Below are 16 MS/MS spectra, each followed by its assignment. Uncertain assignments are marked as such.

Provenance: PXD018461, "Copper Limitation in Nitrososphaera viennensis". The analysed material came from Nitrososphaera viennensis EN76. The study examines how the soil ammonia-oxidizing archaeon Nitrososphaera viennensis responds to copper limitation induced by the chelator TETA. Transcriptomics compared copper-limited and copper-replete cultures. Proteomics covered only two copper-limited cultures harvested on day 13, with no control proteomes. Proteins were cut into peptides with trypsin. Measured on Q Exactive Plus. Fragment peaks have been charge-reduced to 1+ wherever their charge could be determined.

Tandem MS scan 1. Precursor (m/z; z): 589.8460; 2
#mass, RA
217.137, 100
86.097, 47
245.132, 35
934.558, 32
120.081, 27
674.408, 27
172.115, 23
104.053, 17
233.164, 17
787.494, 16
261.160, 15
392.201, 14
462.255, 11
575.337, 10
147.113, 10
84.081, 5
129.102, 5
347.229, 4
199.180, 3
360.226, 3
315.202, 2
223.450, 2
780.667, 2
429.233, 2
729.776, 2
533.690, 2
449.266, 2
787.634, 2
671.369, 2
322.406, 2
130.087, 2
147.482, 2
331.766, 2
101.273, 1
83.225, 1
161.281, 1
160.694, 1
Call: no peptide assigned

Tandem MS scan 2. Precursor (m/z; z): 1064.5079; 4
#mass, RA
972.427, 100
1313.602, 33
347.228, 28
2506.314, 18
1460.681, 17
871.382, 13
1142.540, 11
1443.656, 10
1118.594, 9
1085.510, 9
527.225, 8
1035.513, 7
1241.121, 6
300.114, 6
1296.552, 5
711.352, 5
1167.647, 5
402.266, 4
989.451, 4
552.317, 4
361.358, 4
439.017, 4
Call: VYVDPDVRKPDGTPVTVDDISPDWQFGNGITC(+57.02)C(+57.02)GFSLK
ID confidence: uncertain, 60%
Peak assignments:
- y3 +SLK, 347.228
- y6 +C(+57.02)GF, 711.352
- y7 +C(+57.02), 871.382
- y8 +T, 972.427
- y9 +I, 1085.510
- y10 +G, 1142.540
- y12 +GN, 1313.602
- y13 +F, 1460.681
- b23^2+, 1241.121
- y12-NH3, 1296.552
- y13-NH3, 1443.656
- internal-PDWQ, 527.225

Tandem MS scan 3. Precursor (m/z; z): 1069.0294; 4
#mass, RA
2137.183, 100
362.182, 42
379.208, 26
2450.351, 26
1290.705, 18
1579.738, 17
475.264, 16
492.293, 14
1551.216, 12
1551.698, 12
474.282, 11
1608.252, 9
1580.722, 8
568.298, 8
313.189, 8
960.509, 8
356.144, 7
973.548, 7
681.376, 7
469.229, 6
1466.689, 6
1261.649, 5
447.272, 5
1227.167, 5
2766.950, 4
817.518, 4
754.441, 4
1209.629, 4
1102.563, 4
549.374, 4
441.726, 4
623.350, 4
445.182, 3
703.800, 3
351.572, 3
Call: QHLIPEELVIGLATGGC(+57.02)PHTAVREDPSMNISVVEEMESK
ID confidence: uncertain, 60%
Peak assignments:
- y14, 1579.738
- y29^2+, 1551.216
- b3 +QHL, 379.208
- b4 +I, 492.293
- b8, 960.509
- b3-NH3, 362.182
- b4-H2O, 474.282
- b4-NH3, 475.264
- internal-PEE, 356.144
- internal-IPEE, 469.229
- internal-PEELV, 568.298
- internal-PEELVI, 681.376

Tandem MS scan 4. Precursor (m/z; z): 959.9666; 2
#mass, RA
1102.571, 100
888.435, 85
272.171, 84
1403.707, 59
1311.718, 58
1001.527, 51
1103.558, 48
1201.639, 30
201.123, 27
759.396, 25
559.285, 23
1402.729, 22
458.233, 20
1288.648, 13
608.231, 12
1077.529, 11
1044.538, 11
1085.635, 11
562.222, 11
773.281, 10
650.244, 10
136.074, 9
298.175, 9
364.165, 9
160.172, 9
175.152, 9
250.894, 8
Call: LSADENSVTIESLTGEPR picked at isotope +1
ID confidence: probable, 90%
Residues whose order the peaks leave open: L1-S2, A3-S7, S12-L13, G15-E16, P17-R18
Peak assignments:
- y2 +PR, 272.171
- y4 +GE, 458.233
- y5 +T, 559.285
- y7 +SL, 759.396
- y8 +E, 888.435
- y9 +I, 1001.527
- y10 +T, 1102.571
- y11 +V, 1201.639
- b2 +LS, 201.123

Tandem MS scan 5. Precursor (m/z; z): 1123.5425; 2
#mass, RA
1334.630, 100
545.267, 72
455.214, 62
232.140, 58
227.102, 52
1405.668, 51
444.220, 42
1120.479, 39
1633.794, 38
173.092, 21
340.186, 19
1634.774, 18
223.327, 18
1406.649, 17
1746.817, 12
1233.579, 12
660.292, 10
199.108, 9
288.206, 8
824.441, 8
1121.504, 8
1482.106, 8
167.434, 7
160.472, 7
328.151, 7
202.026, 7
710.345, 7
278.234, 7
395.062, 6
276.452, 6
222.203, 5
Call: no peptide assigned

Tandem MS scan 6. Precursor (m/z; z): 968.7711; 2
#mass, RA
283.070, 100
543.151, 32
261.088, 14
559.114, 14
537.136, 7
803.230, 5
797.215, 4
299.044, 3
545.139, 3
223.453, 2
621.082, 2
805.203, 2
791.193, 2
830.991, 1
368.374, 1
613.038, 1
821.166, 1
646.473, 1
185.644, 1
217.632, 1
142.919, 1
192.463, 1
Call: unidentified

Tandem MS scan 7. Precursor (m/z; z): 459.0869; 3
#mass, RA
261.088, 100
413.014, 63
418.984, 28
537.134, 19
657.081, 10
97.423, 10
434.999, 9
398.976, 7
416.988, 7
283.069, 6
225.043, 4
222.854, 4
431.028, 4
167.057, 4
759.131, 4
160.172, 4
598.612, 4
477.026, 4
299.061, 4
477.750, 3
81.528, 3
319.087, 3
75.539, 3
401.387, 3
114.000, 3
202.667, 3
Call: unidentified

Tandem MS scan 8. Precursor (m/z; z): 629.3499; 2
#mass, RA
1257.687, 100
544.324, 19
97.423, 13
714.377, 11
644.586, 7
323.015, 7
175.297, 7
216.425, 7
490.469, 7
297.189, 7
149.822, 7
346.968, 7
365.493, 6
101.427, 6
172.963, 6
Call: RSIEIDIANAR
ID confidence: uncertain, 60%
Peak assignments:
- y5, 544.324
- b6, 714.377
- prec, 1257.687

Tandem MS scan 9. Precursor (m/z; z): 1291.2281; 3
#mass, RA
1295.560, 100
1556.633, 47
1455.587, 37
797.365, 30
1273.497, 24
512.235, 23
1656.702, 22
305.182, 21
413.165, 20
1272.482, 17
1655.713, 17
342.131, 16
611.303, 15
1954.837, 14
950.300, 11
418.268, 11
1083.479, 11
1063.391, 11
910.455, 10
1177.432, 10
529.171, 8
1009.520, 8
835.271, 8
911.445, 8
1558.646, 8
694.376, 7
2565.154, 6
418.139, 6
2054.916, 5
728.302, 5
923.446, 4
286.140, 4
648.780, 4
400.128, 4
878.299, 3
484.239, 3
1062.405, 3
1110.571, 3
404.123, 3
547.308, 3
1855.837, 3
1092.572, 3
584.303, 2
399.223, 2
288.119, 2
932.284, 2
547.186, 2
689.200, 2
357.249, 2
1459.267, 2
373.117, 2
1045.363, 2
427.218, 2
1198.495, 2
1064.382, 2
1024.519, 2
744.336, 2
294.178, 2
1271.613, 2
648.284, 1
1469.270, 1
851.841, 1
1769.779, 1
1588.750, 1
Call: unassigned

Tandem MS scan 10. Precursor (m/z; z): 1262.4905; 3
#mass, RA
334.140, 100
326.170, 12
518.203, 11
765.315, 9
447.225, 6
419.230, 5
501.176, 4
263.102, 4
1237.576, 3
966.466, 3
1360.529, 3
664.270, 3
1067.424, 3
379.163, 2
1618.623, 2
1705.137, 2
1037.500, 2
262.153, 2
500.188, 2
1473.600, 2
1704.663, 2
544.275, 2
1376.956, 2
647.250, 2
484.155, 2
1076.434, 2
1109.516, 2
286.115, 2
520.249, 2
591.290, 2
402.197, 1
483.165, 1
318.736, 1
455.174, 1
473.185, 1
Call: AFDLPLDGHAAESHDDDEESSMDM(+15.99)SGNMTGNNMTQ
ID confidence: uncertain, 45%
Other contenders: AFDLPLDGHAAESHDDDEESSM(+15.99)DMSGNMTGNNMTQ (uncertain, 40%)
Localization is not certain.
Peak assignments, taking the likeliest candidate:
- y3 +MTQ, 379.163
- y6 +GNN, 664.270
- y7 +T, 765.315
- y10 +GNM, 1067.424
- b3 +AFD, 334.140
- b4 +L, 447.225
- b5 +P, 544.275
- b9, 966.466
- b10 +A, 1037.500
- b12 +AE, 1237.576
- b20^2+, 1076.434
- y6-NH3, 647.250
- a4, 419.230
- internal-FD, 263.102
- internal-GNN, 286.115
- internal-DLP, 326.170
- internal-PLDGH, 520.249
- internal-PLDGHA, 591.290

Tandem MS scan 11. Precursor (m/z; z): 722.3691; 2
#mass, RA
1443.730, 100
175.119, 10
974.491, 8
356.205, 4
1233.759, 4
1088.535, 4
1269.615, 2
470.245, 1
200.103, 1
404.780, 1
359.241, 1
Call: AAGRNPMNC(+57.02)ILAR
ID confidence: probable, 90%
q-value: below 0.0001; Residues whose order the peaks leave open: A1-G3, P6-I10, L11-A12
Peak assignments:
- y1 +R, 175.119
- y3 +LA, 359.241
- y8, 974.491
- y9 +N, 1088.535
- b3 +AAG, 200.103
- b4 +R, 356.205
- b5 +N, 470.245
- b12, 1269.615
- prec, 1443.730

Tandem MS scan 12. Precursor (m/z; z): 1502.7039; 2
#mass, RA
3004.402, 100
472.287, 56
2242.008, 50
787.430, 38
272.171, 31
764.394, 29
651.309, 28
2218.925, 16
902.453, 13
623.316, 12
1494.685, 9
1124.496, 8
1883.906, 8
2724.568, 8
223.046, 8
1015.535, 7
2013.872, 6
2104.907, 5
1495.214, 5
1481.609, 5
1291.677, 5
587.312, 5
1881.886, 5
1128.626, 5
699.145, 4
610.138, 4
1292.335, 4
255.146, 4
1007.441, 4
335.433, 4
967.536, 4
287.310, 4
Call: VAIDDHINNMSNEMEYLLDSIDSIPR
ID confidence: probable, 90%
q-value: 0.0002; Residues whose order the peaks leave open: V1-H6, N8-M10, S11-E15, S20-I21, S23-I24, P25-R26
Peak assignments:
- y2 +PR, 272.171
- y4 +SI, 472.287
- y5 +D, 587.312
- y7 +SI, 787.430
- y8 +D, 902.453
- y9 +L, 1015.535
- y10 +L, 1128.626
- y11 +Y, 1291.677
- y16, 1881.886
- b6, 651.309
- b7 +I, 764.394
- y2-NH3, 255.146
- a6, 623.316
- prec, 3004.402

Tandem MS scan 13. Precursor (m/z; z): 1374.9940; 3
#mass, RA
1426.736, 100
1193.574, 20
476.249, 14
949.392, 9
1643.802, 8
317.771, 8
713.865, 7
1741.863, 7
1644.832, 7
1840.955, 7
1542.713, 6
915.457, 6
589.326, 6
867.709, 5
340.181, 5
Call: FMPGTFTNPSLPDYM(+15.99)EPEIVVVTDPQADQQAVIEATR
ID confidence: uncertain, 60%
Peak assignments:
- y4, 476.249
- y5 +I, 589.326
- y13, 1426.736
- y13^2+, 713.865
- y16 +VTD, 1741.863
- y17 +V, 1840.955
- b11, 1193.574

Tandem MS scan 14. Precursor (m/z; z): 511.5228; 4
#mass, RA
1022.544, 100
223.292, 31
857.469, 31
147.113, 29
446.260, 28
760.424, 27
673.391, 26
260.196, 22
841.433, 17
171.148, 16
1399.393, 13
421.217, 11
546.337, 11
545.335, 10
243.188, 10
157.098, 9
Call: MRPNDKVVVM(+15.99)PSGAVGEIK
ID confidence: probable, 90%
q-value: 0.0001; Residues whose order the peaks leave open: M1-V7, V8-M10, G13-A14, G16-E17
Peak assignments:
- y1 +K, 147.113
- y2 +I, 260.196
- y4 +GE, 446.260
- y5 +V, 545.335
- y7 +GA, 673.391
- y8 +S, 760.424
- y9 +P, 857.469
- b7, 841.433
- b7^2+, 421.217
- b9-NH3, 1022.544
- internal-VG, 157.098

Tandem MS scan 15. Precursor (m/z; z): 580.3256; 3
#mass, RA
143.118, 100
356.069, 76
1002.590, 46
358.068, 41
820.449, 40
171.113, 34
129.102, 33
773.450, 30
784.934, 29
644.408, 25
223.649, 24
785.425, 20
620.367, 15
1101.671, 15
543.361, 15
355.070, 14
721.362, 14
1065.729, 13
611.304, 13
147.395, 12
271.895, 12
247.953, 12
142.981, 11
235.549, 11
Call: VAGC(+57.02)LHVTKETGVLVR
ID confidence: probable, 90%
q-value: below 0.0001; Residues whose order the peaks leave open: G3-H6, T8-K9, G12-R16
Peak assignments:
- y5, 543.361
- y6 +T, 644.408
- y7 +E, 773.450
- y9 +TK, 1002.590
- y10 +V, 1101.671
- y14^2+, 784.934
- y15^2+ +A, 820.449
- b2 +VA, 171.113
- a2, 143.118

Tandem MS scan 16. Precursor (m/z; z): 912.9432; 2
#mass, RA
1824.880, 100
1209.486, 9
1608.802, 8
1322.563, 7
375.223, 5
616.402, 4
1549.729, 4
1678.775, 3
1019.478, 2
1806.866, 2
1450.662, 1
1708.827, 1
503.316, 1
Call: TDGGFRMDVDDIKVEK
ID confidence: probable, 90%
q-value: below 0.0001; Residues whose order the peaks leave open: T1-D2, G3-D11
Peak assignments:
- y3 +VEK, 375.223
- y4 +K, 503.316
- y5 +I, 616.402
- y14, 1608.802
- b11, 1209.486
- b12 +I, 1322.563
- b13 +K, 1450.662
- b14 +V, 1549.729
- b15 +E, 1678.775
- prec, 1824.880